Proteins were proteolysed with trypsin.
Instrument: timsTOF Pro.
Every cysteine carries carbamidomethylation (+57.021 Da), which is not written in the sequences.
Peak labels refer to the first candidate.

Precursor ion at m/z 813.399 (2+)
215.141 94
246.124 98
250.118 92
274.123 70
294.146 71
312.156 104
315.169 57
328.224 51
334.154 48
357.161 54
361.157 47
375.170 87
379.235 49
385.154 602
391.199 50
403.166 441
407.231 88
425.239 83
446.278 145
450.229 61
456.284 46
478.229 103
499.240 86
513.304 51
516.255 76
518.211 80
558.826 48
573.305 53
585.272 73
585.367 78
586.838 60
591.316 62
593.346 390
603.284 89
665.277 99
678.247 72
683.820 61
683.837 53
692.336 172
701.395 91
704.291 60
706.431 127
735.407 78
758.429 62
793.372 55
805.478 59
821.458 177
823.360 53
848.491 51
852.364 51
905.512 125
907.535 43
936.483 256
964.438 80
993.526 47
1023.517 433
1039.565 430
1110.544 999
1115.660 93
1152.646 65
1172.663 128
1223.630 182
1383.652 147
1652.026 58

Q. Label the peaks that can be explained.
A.
y3 +WLK: 446.278
y4 +F: 593.346
y5 +I: 706.431
y6 +D: 821.458
y7 +D: 936.483
y8 +S: 1023.517
y9 +S: 1110.544
y10 +I: 1223.630
y11^2+ +C: 692.336
b3 +ELC: 403.166
b4 +I: 516.255
b5 +S: 603.284
y11-NH3^2+: 683.820
b3-H2O: 385.154
b5-H2O: 585.272
a2: 215.141
a3: 375.170
int. LC: 274.123
int. FW: 334.154
int. CIS: 361.157

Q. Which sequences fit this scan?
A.
  ELCISSDDIFWLK - 0.99

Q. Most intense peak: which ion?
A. Identity of m/z 1110.544: y9 - the last 9 residues (SSDDIFWLK), charge 1+.